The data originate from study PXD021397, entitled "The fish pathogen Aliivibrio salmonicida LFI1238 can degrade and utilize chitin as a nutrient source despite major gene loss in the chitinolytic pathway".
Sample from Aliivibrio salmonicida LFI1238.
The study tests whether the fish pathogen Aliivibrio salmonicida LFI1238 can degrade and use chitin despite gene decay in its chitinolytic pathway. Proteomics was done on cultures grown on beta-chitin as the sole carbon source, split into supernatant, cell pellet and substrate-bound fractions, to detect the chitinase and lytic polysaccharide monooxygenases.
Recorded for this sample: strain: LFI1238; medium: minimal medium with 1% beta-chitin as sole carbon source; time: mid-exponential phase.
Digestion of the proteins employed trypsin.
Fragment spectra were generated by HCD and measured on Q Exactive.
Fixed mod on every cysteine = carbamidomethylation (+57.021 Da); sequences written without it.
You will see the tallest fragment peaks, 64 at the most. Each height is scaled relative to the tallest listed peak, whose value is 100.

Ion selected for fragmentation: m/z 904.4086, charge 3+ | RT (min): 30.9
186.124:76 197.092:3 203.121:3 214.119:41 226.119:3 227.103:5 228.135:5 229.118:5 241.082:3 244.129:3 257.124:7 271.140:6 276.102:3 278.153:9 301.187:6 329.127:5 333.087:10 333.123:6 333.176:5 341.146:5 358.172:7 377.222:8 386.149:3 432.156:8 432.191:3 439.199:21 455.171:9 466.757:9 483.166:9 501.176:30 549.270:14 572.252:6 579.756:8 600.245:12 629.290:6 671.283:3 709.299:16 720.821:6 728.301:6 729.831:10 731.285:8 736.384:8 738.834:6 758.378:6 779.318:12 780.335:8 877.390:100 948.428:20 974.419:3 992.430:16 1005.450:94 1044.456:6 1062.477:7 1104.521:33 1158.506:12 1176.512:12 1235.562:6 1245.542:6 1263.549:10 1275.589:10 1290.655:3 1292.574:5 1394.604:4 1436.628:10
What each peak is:
m/z 1005.450: y10
m/z 186.124: a2
m/z 214.119: b2
m/z 1104.521: y11
m/z 501.176: internal PACGD
m/z 948.428: y9
m/z 992.430: b9
m/z 709.299: y6
m/z 549.270: y5
m/z 1176.512: b11
m/z 1158.506: b11-H2O
m/z 600.245: internal PACGDV
m/z 333.087: internal CGD
m/z 729.831: b15-H2O 2+
m/z 1436.628: y15
m/z 1275.589: b12
m/z 278.153: y2
m/z 780.335: y7
m/z 579.756: b11-H2O 2+
m/z 377.222: y3
m/z 432.156: internal CGDV
m/z 358.172: b4
m/z 738.834: b15 2+
m/z 333.123: internal GSGM
m/z 629.290: b12-H2O 2+
m/z 1235.562: y12
m/z 271.140: b3
m/z 341.146: b4-NH3
m/z 228.135: internal VGA
m/z 329.127: internal PAC
m/z 1292.574: y13
m/z 244.129: internal KD
m/z 974.419: b9-H2O
m/z 386.149: internal PACG
m/z 276.102: internal SGM
m/z 226.119: internal GAP
m/z 197.092: b2-NH3
Possible peptides: {"NVGSFEKDDPSVGSGMVGAPACGDVMK": "99%"}
Chemical formula: C112H179N31O41S3
Monoisotopic mass: 2710.2037 Da
Mass error: +0.1 ppm
Matched intensity: 66%
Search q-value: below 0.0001
Species: Aliivibrio salmonicida
Measured neutral mass: 2710.204 Da